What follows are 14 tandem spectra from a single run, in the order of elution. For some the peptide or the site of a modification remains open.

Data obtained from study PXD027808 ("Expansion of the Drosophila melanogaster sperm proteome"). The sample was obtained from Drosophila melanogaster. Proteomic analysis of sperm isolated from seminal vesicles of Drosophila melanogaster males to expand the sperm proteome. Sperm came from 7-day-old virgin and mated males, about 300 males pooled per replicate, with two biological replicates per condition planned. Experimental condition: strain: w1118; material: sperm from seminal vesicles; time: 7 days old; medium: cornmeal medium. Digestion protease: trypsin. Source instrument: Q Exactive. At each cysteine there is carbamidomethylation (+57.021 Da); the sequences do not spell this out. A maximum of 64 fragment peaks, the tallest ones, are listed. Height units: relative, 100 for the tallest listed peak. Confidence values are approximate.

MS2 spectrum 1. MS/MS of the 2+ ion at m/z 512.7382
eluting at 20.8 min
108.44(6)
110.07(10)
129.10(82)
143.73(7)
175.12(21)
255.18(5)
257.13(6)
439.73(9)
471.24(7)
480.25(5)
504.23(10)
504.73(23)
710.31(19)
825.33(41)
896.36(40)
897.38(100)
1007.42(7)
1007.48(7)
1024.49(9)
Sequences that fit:
#1 KADEYQDR | 95%
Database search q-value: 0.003
Measured neutral mass: 1023.462 Da
Order taken from the database: E4-D7
Explained peaks: 825.33 y6, 896.36 y7, 175.12 y1, 710.31 y5, 504.23 precursor-NH3²⁺

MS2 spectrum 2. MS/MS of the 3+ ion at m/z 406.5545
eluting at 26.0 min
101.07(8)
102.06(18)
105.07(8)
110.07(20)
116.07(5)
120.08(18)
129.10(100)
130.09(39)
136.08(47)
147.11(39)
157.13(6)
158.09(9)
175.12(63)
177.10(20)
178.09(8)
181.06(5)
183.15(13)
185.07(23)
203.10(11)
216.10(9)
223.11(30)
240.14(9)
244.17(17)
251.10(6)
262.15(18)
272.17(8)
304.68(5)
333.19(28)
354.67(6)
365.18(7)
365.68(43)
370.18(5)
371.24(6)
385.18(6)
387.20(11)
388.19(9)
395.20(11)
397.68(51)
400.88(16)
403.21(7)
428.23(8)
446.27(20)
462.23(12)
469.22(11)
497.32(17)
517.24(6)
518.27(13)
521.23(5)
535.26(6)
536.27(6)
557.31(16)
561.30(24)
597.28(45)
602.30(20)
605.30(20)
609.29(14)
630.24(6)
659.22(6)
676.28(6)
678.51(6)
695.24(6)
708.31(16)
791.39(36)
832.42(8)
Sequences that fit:
#1 KEKEEQLASR | 95%
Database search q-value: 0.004
Measured neutral mass: 1216.642 Da
Order taken from the database: K1-K3, E4-Q6
Explained peaks: 175.12 y1, 333.19 y3, 446.27 y4, 102.06 imm. E, 262.15 y2, 557.31 y5-NH3, 400.88 precursor-NH3³⁺, 240.14 b2-H2O, 158.09 y1-NH3, 832.42 y7, 101.07 imm. Q, 536.27 y9-H2O²⁺

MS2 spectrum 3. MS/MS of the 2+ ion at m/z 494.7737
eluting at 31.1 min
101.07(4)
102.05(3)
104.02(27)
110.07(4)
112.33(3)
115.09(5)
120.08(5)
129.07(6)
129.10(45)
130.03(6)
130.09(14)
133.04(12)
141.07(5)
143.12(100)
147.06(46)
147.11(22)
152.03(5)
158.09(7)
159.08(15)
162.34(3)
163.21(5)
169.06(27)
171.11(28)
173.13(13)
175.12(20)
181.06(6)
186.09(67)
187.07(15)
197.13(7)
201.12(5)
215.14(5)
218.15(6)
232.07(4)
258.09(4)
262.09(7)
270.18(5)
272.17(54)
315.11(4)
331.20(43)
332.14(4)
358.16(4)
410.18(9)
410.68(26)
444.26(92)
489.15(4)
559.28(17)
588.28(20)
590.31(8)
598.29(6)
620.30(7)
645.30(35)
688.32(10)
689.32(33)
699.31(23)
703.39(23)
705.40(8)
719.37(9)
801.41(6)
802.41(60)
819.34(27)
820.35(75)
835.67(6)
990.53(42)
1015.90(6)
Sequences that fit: no peptide assigned
Measured neutral mass: 987.533 Da

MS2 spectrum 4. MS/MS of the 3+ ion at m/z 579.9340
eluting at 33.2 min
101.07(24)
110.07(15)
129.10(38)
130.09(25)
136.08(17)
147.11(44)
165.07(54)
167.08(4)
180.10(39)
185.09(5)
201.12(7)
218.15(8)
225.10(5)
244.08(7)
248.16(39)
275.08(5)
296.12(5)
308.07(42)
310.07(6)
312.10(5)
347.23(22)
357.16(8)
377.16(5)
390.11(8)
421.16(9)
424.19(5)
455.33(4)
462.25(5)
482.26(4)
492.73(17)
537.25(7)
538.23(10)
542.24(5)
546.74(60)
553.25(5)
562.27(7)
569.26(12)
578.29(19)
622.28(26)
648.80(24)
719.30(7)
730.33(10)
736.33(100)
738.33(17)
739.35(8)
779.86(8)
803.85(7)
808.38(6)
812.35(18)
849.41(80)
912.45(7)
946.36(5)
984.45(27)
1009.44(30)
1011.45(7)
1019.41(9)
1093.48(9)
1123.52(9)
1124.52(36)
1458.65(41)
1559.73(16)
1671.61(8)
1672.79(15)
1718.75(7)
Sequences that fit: no peptide assigned
Measured neutral mass: 1736.780 Da
Some peaks fit a peptide that may have been co-isolated: M(+15.99)CLNCDVTK (2+, m/z 578.74): 147.11 y1, 248.16 y2, 308.07 b2, 347.23 y3, 421.16 b3, 462.25 y4, 622.28 y5, 736.33 y6, 849.41 y7, 1009.44 y8

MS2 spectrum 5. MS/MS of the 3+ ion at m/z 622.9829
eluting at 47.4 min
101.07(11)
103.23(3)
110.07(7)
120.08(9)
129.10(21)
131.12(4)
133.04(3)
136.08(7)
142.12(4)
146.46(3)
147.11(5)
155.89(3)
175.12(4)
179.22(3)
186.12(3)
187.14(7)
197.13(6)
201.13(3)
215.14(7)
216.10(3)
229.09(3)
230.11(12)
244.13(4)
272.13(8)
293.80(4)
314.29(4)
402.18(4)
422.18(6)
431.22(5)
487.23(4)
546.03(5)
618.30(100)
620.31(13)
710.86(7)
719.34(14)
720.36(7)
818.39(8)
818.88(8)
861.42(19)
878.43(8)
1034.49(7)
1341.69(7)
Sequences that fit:
#1 LTQTNFKDTVTPVCSR | 90%
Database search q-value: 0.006
Protein's organism: Drosophila melanogaster
Measured neutral mass: 1865.927 Da
Order taken from the database: L1-T2, Q3-K7, D8-V10, P12-V13, C14-S15
Explained peaks: 618.30 y5, 719.34 y6, 230.11 TQ internal, 101.07 imm. Q, 120.08 imm. F, 818.39 y14-NH3²⁺, 187.14 a2, 1034.49 y9, 215.14 b2, 422.18 y3, 197.13 b2-H2O, 175.12 y1, 244.13 KD internal, 133.04 imm. C(cam), 216.10 TN internal

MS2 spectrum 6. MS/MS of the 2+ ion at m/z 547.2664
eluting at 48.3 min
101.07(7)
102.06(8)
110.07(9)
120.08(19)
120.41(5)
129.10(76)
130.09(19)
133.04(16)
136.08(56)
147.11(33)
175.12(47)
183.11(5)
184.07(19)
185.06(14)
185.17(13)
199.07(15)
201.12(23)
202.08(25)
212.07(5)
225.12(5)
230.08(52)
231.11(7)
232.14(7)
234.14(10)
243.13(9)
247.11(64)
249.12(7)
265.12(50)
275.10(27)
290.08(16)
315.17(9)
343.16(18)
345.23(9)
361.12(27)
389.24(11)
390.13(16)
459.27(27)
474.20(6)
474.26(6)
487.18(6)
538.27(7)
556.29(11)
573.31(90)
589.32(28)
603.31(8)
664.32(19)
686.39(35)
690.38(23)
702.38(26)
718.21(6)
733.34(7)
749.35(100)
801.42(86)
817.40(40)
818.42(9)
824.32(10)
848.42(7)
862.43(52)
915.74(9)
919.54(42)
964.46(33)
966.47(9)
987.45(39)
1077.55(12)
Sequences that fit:
#1 EYDLNNGLR | 98%
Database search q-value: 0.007
Protein's organism: Drosophila melanogaster
Measured neutral mass: 1092.518 Da
Order taken from the database: E1-Y2, G7-L8
Explained peaks: 573.31 y5, 801.42 y7, 136.08 imm. Y, 265.12 a2, 175.12 y1, 686.39 y6, 459.27 y4, 275.10 b2-H2O, 343.16 DLN internal, 390.13 b3-H2O, 556.29 y5-NH3, 345.23 y3, 102.06 a1
Probable second peptide in the scan: KFDVEIEGR (2+, m/z 546.79): 232.14 y2, 474.26 y4, 603.31 y5, 702.38 y6, 817.40 y7

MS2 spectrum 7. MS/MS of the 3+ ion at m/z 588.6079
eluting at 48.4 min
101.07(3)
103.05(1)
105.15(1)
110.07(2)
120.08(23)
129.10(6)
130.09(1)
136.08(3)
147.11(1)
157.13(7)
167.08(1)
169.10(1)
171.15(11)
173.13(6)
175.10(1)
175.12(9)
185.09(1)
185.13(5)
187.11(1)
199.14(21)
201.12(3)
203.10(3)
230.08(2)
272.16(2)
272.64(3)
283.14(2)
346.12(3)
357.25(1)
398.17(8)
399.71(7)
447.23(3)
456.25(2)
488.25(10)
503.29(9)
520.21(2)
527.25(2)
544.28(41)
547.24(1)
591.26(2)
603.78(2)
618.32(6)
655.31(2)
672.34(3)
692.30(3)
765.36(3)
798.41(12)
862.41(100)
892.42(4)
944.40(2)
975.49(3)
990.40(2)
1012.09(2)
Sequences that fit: not identified
Measured neutral mass: 1762.802 Da

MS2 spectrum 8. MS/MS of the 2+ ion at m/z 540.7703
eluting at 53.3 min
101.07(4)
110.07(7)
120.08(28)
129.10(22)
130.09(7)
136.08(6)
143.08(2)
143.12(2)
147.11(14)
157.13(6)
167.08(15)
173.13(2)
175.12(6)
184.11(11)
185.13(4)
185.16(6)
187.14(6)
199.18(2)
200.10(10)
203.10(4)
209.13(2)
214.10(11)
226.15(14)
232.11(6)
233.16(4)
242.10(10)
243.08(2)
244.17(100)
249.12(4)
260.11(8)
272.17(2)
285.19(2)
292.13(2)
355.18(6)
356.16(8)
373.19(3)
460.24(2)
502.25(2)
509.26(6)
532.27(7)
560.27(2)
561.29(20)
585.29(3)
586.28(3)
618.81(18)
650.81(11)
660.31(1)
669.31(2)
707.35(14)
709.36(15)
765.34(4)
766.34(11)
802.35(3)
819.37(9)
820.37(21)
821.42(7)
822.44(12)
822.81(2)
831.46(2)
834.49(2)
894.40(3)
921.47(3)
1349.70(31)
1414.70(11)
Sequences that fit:
#1 QMLFTTDPK | 90%
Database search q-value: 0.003
Measured neutral mass: 1079.526 Da
Order taken from the database: Q1-M2, T6-D7
Explained peaks: 244.17 y2, 120.08 imm. F, 129.10 y1-H2O, 561.29 y5, 226.15 y2-H2O, 147.11 y1, 242.10 b2-H2O, 819.37 b7-H2O, 260.11 b2, 356.16 b3-NH3, 130.09 y1-NH3, 355.18 b3-H2O, 232.11 a2, 101.07 a1, 249.12 FT internal, 203.10 TT internal, 373.19 b3, 502.25 b4-H2O, 460.24 y4, 243.08 b2-NH3

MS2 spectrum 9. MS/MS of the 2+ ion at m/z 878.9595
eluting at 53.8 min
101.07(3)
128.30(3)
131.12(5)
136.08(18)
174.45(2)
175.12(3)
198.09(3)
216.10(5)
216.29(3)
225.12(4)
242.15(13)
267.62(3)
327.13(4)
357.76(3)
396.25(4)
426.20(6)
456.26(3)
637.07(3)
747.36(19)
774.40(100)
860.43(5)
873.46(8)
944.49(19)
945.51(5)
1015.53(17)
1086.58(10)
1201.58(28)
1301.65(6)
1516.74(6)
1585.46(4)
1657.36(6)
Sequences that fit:
#1 LQGSAVDAAAVPLSDSQK | 90%
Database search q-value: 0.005
Protein's organism: Drosophila melanogaster
Measured neutral mass: 1755.904 Da
Order taken from the database: L1-Q2, G3-V6, P12-K18
Explained peaks: 774.40 y7, 1201.58 y12, 944.49 y9, 1015.53 y10, 242.15 b2, 1086.58 y11, 873.46 y8, 216.10 SQ internal, 225.12 b2-NH3, 101.07 imm. Q, 198.09 SQ-H2O internal

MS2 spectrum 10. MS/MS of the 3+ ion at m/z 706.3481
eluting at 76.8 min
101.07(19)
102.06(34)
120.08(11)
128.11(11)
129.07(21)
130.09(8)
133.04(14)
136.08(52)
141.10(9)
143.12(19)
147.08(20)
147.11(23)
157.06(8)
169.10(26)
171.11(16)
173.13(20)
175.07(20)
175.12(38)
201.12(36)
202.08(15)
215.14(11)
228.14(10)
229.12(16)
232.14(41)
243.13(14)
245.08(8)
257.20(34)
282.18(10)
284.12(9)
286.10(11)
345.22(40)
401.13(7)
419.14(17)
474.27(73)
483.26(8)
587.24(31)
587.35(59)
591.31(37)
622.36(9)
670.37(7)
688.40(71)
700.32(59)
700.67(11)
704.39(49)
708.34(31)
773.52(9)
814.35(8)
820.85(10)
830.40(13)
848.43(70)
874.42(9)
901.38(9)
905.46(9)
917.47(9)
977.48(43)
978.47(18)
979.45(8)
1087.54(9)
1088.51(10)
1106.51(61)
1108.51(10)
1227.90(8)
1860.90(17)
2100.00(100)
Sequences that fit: unassigned
Measured neutral mass: 2116.022 Da
Some peaks fit a peptide that may have been co-isolated: SSEDPAINSLEECTLELGR (3+, m/z 707.33): 175.07 b2, 175.12 y1, 232.14 y2, 345.22 y3, 419.14 b4, 474.27 y4, 587.35 y5, 688.40 y6, 700.32 b7, 814.35 b8, 848.43 y7, 977.48 y8, 1106.51 y9

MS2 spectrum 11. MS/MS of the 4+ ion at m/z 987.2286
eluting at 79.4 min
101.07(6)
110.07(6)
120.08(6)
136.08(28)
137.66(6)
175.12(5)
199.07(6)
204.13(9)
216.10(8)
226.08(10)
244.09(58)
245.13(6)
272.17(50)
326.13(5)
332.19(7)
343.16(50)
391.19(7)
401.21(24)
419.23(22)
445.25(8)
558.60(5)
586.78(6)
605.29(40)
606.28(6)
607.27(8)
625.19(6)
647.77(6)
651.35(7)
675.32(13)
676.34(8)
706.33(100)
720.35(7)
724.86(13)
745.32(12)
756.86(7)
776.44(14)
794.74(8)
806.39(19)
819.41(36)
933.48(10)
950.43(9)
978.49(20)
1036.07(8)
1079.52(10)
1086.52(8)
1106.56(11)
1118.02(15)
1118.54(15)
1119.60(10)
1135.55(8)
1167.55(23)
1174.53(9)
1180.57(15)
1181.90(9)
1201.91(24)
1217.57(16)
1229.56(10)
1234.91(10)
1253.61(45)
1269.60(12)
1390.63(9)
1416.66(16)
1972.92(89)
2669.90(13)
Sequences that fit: unassigned
Measured neutral mass: 3944.885 Da

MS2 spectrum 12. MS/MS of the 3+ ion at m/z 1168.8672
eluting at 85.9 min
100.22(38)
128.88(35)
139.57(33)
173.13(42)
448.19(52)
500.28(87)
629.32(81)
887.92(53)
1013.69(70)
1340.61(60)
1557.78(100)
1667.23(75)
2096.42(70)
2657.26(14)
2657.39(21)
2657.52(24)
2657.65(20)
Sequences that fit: no reliable match
Measured neutral mass: 3503.580 Da

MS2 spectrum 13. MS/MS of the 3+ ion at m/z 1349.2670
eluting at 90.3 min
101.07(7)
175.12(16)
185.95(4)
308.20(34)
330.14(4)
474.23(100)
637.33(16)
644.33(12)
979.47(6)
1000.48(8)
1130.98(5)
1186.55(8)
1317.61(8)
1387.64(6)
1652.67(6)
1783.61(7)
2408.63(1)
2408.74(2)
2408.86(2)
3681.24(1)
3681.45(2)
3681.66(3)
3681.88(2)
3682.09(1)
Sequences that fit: unassigned
Measured neutral mass: 4044.779 Da

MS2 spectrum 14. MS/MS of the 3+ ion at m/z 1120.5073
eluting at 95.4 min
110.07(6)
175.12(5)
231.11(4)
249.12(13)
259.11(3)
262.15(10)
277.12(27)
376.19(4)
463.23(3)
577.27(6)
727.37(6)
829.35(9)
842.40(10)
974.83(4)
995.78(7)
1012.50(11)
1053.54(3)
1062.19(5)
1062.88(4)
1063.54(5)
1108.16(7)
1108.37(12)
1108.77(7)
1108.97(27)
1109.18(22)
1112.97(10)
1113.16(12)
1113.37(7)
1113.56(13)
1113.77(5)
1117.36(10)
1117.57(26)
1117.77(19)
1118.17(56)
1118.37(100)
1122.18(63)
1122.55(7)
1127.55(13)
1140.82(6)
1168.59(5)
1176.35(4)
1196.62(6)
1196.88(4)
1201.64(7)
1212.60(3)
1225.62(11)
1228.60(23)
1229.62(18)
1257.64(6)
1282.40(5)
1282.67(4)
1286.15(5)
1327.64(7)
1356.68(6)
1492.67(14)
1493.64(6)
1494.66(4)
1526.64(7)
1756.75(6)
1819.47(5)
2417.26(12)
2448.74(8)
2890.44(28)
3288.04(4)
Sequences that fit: no peptide assigned
Measured neutral mass: 3358.500 Da